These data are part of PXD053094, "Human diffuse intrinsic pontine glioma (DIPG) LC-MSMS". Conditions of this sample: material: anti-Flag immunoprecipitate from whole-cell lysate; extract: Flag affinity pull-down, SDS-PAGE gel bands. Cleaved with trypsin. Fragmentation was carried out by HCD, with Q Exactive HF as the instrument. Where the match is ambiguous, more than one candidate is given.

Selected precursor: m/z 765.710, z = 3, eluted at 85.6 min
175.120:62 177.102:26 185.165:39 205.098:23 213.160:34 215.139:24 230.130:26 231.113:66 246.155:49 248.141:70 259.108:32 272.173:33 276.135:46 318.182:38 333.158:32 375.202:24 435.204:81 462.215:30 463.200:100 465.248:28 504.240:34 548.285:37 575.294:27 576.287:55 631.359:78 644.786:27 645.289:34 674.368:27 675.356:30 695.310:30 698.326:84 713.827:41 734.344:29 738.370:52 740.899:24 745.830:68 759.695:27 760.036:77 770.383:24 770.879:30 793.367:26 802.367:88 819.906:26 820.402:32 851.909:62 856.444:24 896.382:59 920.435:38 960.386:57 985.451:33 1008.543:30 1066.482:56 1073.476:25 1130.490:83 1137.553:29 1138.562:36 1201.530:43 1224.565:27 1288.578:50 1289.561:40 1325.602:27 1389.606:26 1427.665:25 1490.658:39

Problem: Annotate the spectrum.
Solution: 175.120 [y1 +R], 246.155 [y2 +A], 375.202 [y3 +E], 504.240 [y4 +E], 698.326 [y5 +H[Carbamidomethyl]], 960.386 [y7 +M[Oxidation]D], 1073.476 [y8 +I], 1130.490 [y9 +G], 1201.530 [y10 +A], 1288.578 [y11 +S], 644.786 [y11++], 1389.606 [y12 +T], 695.310 [y12++], 1490.658 [y13 +T], 745.830 [y13++], 802.367 [y14++ +L], 851.909 [y15++ +V], 276.135 [b2 +QF], 333.158 [b3 +G], 1224.565 [y11-CH4SO], 793.367 [y14-H2O++], 819.906 [y15-CH4SO++], 259.108 [b2-NH3], 462.215 [b4-H2O], 463.200 [b4-NH3], 575.294 [b5-H2O], 576.287 [b5-NH3], 674.368 [b6-H2O], 675.356 [b6-NH3], 248.141 [a2], 759.695 [precursor-H2O+++], 760.036 [precursor-NH3+++], 177.102 [internal FG-CO], 185.165 [internal IV-CO], 205.098 [internal FG], 213.160 [internal IV], 215.139 [internal LT], 318.182 [internal GFI], 465.248 [internal FGFI], 645.289 [y11++ isotope], 820.402 [y15-CH4SO++ isotope]

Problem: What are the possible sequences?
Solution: QFGFIVLTTSAGIM[Oxidation]DH[Carbamidomethyl]EEAR, 0.85

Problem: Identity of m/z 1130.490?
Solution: It is y9 at m/z 1130.490: the last 9 residues (GIMDHEEAR), charge 1+.

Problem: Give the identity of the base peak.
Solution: Peak m/z 463.200 -> b4-NH3: the first 4 residues (QFGF), charge 1+ after loss of ammonia.

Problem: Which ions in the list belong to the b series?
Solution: b2 and b3.